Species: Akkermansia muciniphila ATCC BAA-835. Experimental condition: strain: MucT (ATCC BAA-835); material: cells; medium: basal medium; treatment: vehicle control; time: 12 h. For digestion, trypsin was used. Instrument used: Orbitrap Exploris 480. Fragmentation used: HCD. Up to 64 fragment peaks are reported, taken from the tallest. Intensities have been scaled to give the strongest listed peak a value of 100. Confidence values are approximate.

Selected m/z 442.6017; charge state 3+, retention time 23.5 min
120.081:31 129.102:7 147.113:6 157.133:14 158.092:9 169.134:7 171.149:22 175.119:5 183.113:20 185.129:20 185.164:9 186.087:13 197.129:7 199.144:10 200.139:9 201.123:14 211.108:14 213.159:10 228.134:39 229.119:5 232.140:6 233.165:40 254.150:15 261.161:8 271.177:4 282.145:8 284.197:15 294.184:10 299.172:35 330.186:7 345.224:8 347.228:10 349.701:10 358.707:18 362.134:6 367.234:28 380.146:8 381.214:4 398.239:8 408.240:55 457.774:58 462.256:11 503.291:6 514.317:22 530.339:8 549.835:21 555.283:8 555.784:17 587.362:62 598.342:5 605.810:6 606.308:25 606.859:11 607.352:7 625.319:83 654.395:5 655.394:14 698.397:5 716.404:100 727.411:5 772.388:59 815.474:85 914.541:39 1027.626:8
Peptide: LNALVVEGGKLGR
Match probability: 99%
Chemical formula: C58H104N18O17 | Theoretical neutral mass: 1324.7827 Da | Mass error: +0.4 ppm | Bonds covered: 11 of 12 | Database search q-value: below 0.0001 | Source protein: Uncharacterized protein (Amuc_0126, B2ULS6) | Protein's organism: Akkermansia muciniphila | Observed mass: 1324.783 Da
Annotation: 175.12 [y1+], 232.14 [y2+], 345.22 [y3+], 530.34 [y5+], 587.36 [y6+], 294.18 [y6++], 716.40 [y7+], 358.71 [y7++], 815.47 [y8+], 408.24 [y8++], 914.54 [y9+], 457.77 [y9++], 1027.63 [y10+], 514.32 [y10++], 549.84 [y11++], 606.86 [y12++], 228.13 [b2+], 299.17 [b3+], 158.09 [y1-NH3+], 698.40 [y7-H2O+], 349.70 [y7-H2O++], 598.34 [y12-NH3++], 211.11 [b2-NH3+], 282.15 [b3-NH3+], 200.14 [a2+], 271.18 [a3+], 157.13 [internal-AL-CO], 171.15 [internal-VV-CO], 185.13 [internal-AL], 185.16 [internal-LV-CO], 186.09 [internal-NA], 199.14 [internal-VV], 201.12 [internal-VE-CO], 213.16 [internal-LV], 229.12 [internal-VE], 284.20 [internal-ALV], 398.24 [internal-NALV]